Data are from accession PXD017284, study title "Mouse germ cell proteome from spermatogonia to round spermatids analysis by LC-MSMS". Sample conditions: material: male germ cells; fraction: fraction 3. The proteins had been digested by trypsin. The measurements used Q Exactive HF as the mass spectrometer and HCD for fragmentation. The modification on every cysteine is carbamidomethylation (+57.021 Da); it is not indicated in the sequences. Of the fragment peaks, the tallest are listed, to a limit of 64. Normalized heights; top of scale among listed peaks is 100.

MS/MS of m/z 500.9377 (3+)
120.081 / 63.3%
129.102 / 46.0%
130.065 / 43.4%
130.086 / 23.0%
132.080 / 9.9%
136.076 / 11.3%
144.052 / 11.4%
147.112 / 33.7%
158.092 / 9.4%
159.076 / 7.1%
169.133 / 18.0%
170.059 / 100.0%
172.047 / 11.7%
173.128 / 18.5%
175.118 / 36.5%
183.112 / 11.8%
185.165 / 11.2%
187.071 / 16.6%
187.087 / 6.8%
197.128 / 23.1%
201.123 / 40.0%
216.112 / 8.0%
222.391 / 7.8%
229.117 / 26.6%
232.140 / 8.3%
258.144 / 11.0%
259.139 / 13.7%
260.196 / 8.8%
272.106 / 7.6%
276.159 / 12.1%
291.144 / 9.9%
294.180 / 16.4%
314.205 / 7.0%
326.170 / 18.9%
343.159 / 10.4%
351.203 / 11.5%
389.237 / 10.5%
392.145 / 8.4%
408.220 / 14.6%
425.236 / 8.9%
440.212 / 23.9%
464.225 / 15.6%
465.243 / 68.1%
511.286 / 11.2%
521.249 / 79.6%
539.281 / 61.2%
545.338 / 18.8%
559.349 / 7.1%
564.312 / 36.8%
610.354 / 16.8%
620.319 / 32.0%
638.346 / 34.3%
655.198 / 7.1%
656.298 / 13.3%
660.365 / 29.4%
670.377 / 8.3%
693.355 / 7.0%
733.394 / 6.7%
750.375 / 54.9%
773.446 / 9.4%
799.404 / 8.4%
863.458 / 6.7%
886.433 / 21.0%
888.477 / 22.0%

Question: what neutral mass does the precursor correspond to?
In daltons, 1499.791, from (m/z − 1.00728) × 3.

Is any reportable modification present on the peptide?
No modifications to list.

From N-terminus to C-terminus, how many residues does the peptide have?
The peptide is 15 residues long.

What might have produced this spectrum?
- VPVENVLGEVGGGFK, 99%

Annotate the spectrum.
  120.081 imm(F)
  129.102 y1-18
  130.086 y1-17
  147.112 y1
  169.133 a2
  197.128 b2
  294.180 y2
  326.170 internal-PVE
  343.159 internal-VEN
  351.203 y3
  408.220 y4
  425.236 b4
  440.212 internal-PVEN
  465.243 y5
  511.286 a5
  539.281 b5
  564.312 y6
  610.354 a6
  638.346 b6
  693.355 y7
  750.375 y8
  863.458 y9

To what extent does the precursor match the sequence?
The m/z calculates to 500.9401, so the error is -4.7 ppm.